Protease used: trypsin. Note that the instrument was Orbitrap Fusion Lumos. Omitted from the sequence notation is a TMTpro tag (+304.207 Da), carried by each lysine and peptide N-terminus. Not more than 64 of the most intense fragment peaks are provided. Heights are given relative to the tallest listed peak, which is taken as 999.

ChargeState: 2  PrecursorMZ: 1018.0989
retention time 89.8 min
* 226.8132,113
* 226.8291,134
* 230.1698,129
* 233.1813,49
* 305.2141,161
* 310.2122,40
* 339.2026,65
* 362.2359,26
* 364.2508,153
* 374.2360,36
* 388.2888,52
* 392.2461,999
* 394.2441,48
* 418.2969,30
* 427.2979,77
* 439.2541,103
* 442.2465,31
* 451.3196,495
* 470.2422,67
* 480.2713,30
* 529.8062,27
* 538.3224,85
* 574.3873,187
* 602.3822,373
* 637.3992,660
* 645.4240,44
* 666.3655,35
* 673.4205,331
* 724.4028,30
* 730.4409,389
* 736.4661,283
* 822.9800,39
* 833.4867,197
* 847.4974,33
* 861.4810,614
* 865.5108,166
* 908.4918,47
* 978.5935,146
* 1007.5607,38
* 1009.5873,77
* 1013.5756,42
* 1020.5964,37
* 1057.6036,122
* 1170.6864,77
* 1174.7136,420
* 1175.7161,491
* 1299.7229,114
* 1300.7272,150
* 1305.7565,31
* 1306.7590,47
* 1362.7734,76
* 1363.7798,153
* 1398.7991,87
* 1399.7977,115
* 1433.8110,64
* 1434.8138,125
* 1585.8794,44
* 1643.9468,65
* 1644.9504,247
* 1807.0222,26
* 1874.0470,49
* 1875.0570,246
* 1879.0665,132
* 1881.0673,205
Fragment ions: cleaved tag = 305.2141, int. PVL = 310.2122, int. PIAG = 339.2026, a_1+ = 364.2508, b_1+ = 392.2461, int. PVLE = 439.2541, y_1+ = 451.3196, int. PIAGM = 470.2422, int. PVLEV = 538.3224, a_3+ = 574.3873, b_3+ = 602.3822, y_2+ = 637.3992, a_4+ = 645.4240, b_4+ = 673.4205, int. PVLEVW = 724.4028, b_5+ = 730.4409, y_3+ = 736.4661, a_6+ = 833.4867, y_4-H2O+ = 847.4974, b_6+ = 861.4810, y_4+ = 865.5108, y_5+ = 978.5935, parent-NH3++ = 1009.5873, b_8+ = 1057.6036, b_9+ = 1170.6864, y_7+ = 1174.7136, y_7+ isotope = 1175.7161, b_10+ = 1299.7229, b_10+ isotope = 1300.7272, y_8+ = 1305.7565, y_8+ isotope = 1306.7590, y_9+ = 1362.7734, b_11+ = 1398.7991, b_11+ isotope = 1399.7977, y_10+ = 1433.8110, y_12+ = 1643.9468
Candidates, best first:
  SPIAGMPVLEVWK (near certain)
Modified residues: only the fixed ones
Molecular formula: C83[13C]14H157N17[15N]4O23S
Calculated monoisotopic mass: 2034.1833 Da
Explained intensity: 77%
Bond coverage: 10 of 12
Precursor neutral mass: 2034.183 Da